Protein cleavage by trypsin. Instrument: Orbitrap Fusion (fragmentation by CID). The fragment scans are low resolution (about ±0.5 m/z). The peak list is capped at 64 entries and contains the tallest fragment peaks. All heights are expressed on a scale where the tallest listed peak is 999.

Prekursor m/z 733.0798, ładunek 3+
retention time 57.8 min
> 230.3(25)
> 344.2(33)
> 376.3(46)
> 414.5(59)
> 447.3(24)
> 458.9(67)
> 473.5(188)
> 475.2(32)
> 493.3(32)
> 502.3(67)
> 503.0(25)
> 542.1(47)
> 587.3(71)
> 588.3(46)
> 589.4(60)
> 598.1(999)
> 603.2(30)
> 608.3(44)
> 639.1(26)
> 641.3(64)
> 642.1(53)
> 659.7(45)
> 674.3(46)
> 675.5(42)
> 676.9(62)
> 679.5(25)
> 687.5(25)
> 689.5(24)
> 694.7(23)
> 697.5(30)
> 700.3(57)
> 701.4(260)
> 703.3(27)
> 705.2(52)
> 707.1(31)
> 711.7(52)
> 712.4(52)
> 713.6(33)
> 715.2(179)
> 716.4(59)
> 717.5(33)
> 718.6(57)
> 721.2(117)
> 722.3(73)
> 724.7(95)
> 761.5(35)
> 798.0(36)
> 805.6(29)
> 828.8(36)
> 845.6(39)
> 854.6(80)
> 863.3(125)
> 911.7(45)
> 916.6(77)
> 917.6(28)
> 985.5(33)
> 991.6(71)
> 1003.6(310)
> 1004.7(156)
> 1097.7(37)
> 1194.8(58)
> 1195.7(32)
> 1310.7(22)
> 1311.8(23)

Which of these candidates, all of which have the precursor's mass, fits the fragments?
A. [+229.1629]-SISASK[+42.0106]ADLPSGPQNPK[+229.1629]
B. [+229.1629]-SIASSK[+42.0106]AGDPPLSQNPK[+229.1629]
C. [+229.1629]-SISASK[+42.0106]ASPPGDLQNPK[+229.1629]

The peptide is [+229.1629]-SISASK[+42.0106]ASPPGDLQNPK[+229.1629] (C).

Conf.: 0.99
Fragment assignments:
y1	376.3
y2	473.5
y3	587.3
y9++	598.1
y10++	641.3
y4	715.2
y4 M+1	716.4
y13++	805.6
b6	845.6
b15++	863.3
b16++	911.7
b7	916.6
b7 M+1	917.6
b8	1003.6
b8 M+1	1004.7
y8	1097.7
y9	1194.8
y9 M+1	1195.7